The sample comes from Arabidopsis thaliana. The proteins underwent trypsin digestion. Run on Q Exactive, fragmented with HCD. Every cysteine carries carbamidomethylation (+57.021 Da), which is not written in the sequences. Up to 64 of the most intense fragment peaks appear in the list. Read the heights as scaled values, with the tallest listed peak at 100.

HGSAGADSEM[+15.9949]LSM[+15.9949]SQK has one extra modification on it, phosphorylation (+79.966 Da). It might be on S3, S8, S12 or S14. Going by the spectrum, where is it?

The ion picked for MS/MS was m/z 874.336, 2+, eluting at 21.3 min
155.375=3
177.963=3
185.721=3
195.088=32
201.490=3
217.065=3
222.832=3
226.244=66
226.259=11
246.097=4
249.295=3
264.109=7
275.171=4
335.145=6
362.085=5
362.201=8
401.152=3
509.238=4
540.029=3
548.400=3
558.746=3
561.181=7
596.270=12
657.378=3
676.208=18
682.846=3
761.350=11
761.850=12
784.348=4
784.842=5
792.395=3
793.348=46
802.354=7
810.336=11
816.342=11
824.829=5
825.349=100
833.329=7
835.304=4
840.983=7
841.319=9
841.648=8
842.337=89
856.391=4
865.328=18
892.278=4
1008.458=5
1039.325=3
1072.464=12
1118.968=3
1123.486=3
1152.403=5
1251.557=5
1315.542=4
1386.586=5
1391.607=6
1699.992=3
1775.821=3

Ion evidence (b6 at 561.181, b7 at 676.208 and y9 at 1072.464) fits S3, not S8. y5 at 596.270, b7 at 676.208 and y9 at 1072.464 can be explained by S3 but not by S12. The signal assigned to y5 at 596.270, b7 at 676.208 and y9 at 1072.464 is compatible with S3 and not with S14. The site is S3: HGS[+79.9663]AGADSEM[+15.9949]LSM[+15.9949]SQK.

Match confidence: secure, 99%
Peak assignments:
b2	195.088
b3-98	264.109
y2	275.171
b4-98	335.145
b3	362.085
y3	362.201
y4	509.238
b6	561.181
y5	596.270
b7	676.208
y7-64	792.395
prec-98(2+)	825.349
prec-64(2+)	842.337
y7	856.391
prec-18(2+)	865.328
b9	892.278
b10	1039.325
y9	1072.464
y10-64	1123.486
b11	1152.403
y12-64	1251.557
y12	1315.542
y13	1386.586